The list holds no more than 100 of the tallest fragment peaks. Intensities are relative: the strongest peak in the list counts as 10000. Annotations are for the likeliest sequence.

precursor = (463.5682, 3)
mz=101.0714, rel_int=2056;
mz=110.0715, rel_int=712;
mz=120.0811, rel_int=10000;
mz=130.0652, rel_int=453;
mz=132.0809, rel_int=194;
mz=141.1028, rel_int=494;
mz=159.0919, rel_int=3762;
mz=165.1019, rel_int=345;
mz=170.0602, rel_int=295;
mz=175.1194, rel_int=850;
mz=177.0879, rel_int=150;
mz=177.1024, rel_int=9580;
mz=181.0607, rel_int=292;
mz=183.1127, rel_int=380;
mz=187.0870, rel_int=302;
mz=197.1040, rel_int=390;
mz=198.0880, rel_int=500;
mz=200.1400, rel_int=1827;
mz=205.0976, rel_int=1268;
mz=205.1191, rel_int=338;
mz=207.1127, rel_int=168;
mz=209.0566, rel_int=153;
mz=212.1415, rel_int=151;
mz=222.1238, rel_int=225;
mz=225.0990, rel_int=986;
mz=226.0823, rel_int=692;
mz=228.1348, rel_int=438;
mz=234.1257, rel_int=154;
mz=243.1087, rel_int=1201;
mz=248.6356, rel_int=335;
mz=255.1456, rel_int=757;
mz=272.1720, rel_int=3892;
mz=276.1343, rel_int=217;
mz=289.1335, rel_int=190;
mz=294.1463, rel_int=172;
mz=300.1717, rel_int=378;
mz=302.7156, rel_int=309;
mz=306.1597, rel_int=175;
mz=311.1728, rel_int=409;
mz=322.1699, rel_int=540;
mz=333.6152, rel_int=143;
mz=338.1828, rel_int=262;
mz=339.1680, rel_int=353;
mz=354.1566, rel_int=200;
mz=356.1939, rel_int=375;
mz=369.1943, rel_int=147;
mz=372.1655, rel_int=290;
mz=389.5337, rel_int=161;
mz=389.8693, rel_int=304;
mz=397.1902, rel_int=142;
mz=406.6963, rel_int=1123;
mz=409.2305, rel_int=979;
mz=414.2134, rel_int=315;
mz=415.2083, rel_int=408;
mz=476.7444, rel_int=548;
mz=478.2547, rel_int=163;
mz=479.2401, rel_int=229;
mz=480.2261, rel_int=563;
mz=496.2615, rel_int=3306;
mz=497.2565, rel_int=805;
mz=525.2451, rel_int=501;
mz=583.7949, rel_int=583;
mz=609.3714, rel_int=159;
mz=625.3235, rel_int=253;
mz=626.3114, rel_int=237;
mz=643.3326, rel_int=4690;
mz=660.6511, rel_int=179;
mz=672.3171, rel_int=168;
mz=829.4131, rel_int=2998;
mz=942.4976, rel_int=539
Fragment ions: 101.0714 is Q immonium; 110.0715 is H immonium; 120.0811 is F immonium; 159.0919 is W immonium; 175.1194 is y1; 177.1024 is a2; 187.0870 is b2-H2O; 197.1040 is int(SH-CO); 200.1400 is int(NL-CO); 205.0976 is b2; 205.1191 is y3++; 225.0990 is int(SH); 228.1348 is int(NL); 243.1087 is int(QN); 248.6356 is y4++; 255.1456 is y2-NH3; 272.1720 is y2; 276.1343 is int(FQ); 300.1717 is int(LW); 322.1699 is y5++; 354.1566 is int(FSH-H2O); 356.1939 is int(QNL); 372.1655 is int(FSH); 406.6963 is y6-NH3++; 409.2305 is y3; 414.2134 is int(NLW); 415.2083 is y6++; 478.2547 is y4-H2O; 479.2401 is y4-NH3; 496.2615 is y4; 583.7949 is y9-H2O++; 625.3235 is y5-H2O; 626.3114 is y5-NH3; 643.3326 is y5; 829.4131 is y6; 942.4976 is y7
Suggested sequence: GFQNLWFSHPR, very high, 99%
PTMs: none
Theoretical neutral mass: 1387.6786 Da
Precursor mass error: +3.0 ppm
Explained intensity: 85%
Bonds covered: 8 of 10
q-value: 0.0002
Protein: Small ribosomal subunit protein uS14 (rps-29, P90983)
Species: Caenorhabditis elegans
Order taken from the database: G1-F2, Q3-N4

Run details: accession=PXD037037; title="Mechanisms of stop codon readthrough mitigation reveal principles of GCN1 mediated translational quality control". Species in the dataset: Caenorhabditis elegans and Homo sapiens. Protein cleavage by trypsin. The fragmentation method was HCD, and the measurements were made on Q Exactive HF.